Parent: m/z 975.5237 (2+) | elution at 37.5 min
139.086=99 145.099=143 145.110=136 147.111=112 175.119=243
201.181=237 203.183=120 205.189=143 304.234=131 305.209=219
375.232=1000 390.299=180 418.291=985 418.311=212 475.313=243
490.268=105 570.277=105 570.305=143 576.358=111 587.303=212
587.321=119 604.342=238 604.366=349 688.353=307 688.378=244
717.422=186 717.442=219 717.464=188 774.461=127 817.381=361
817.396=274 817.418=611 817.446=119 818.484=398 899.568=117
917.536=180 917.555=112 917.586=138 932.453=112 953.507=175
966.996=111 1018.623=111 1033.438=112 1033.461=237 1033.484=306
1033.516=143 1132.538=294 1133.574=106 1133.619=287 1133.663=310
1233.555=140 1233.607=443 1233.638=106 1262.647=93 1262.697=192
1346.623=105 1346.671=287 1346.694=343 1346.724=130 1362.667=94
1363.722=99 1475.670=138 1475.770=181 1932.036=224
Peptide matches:
1. [iTRAQ8plex]-LGELTVTDETPDSLR: 99%
Modified residues: an iTRAQ 8-plex tag on the N-terminus | Elemental formula: C76[13C]7H140N21[15N]O31 | Monoisotopic mass: 1949.0260 Da | Bonds covered: 13 of 14 | Species: Felis catus | Precursor neutral mass: 1949.033 Da
Interpreted peaks: y1 at 175.119 | cleaved tag at 305.209 | y3 at 375.232 | a1 at 390.299 | b1 at 418.291 | b2 at 475.313 | y4 at 490.268 | y5-NH3 at 570.277 | a3 at 576.358 | y5 at 587.321 | b3 at 604.366 | y6 at 688.353 | b4 at 717.442 | y7 at 817.396 | b5 at 818.484 | b6-H2O at 899.568 | b6 at 917.555 | precursor-NH3^2+ at 966.996 | b7 at 1018.623 | y9 at 1033.484 | y10 at 1132.538 | b8 at 1133.619 | y11 at 1233.607 | b9 at 1262.697 | y12 at 1346.671 | b10 at 1363.722

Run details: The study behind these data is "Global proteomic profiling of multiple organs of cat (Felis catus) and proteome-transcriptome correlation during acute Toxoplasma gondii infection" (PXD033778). Material from Felis catus was analysed. Recorded for this sample: time: 7 days post-infection. For digestion, trypsin was used. Spectra from TripleTOF 5600.